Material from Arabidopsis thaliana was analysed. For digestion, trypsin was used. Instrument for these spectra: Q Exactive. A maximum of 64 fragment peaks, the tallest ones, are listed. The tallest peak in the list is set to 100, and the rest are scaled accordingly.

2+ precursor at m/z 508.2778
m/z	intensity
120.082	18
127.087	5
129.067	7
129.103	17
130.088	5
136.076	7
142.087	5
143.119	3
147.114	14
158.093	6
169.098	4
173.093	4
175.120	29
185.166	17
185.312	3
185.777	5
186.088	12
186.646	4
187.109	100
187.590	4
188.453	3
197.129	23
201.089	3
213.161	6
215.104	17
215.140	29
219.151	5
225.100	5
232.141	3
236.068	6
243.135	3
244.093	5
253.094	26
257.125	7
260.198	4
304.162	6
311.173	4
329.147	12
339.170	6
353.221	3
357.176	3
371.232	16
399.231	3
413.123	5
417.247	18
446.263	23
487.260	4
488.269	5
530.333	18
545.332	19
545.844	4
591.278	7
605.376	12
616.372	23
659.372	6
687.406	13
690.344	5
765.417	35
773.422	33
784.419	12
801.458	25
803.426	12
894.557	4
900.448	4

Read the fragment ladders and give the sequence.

A neutral mass of 1014.541 Da follows from the precursor at m/z 508.2778 with charge 2+.

y series (read from the C-terminus; start 19.018, water plus a proton):
y1 175.120: +156.102 = R
y2 304.162: +129.042 = E
y3 417.247: +113.085 = L/I
y4 530.333: +113.086 = L/I
y5 659.372: +129.039 = E
y6 773.422: +114.050 = N
From the last y ion to the whole peptide (MH+): 242.13 = perhaps E + L/I, or K + N (order unknown)

The b ladder begins at 1.007 (a proton) and is read from the N-terminus:
b2 243.135: +242.128 = perhaps E + L/I, or K + N (order unknown)
b3 357.176: +114.041 = N

Sequence with mass gaps: <242.128>NELLER. L is written for L/I.

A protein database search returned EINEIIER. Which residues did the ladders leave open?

EI accounts for the 242.128 gap (calc. 242.127).
Calculated mass 1014.535 Da; observed 1014.541 Da.

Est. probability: 0.99
What each peak is:
- 158.093: y1-NH3
- 175.120: y1
- 215.140: a2
- 243.135: b2
- 304.162: y2
- 339.170: b3-H2O
- 357.176: b3
- 399.231: y3-H2O
- 417.247: y3
- 530.333: y4
- 659.372: y5
- 773.422: y6